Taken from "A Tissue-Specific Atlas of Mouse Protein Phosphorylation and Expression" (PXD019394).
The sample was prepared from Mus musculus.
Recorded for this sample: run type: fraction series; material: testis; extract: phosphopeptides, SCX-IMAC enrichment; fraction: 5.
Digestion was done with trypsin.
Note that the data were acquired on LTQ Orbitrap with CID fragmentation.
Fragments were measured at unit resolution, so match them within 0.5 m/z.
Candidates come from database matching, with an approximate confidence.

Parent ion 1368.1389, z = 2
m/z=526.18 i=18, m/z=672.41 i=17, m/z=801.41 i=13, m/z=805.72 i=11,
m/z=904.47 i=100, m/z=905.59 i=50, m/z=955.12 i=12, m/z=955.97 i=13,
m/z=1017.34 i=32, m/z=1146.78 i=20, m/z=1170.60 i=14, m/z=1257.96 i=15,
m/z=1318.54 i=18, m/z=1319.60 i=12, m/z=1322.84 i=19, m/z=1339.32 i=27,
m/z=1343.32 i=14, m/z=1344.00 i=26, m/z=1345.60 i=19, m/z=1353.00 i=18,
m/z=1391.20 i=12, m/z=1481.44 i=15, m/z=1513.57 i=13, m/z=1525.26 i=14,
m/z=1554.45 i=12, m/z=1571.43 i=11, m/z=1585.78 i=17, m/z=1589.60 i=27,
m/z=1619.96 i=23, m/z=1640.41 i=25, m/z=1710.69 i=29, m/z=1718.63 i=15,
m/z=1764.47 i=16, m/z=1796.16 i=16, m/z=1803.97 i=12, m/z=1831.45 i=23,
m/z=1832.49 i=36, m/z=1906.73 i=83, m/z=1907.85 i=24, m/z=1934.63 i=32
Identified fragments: 904.47 -> y8; 1017.34 -> y9; 1146.78 -> y10; 1481.44 -> y13; 1710.69 -> y15; 1906.73 -> y17; 1589.60 -> b14; 1718.63 -> b15; 1831.45 -> b16; 1257.96 -> y22-H2O(2+); 1571.43 -> b14-H2O; 801.41 -> a7; 905.59 -> y8 M+1; 1907.85 -> y17 M+1
Ranked matches: {"SDGFVYC[Carbamidomethyl]PVNDATYEIPDFSPTIK": "probable"}
Chemical formula: C124H179N27O41S; Theoretical neutral mass: 2734.2472 Da; Mass error: +5.8 ppm; Intensity explained: 49%; Source protein: WD repeat-containing protein 19 (Wdr19, Q3UGF1); Protein positions: 536-559; Measured neutral mass: 2734.263 Da; Stretches of unproven order: S1-C7, P8-V9, N10-D11, A12-Y14, P17-K24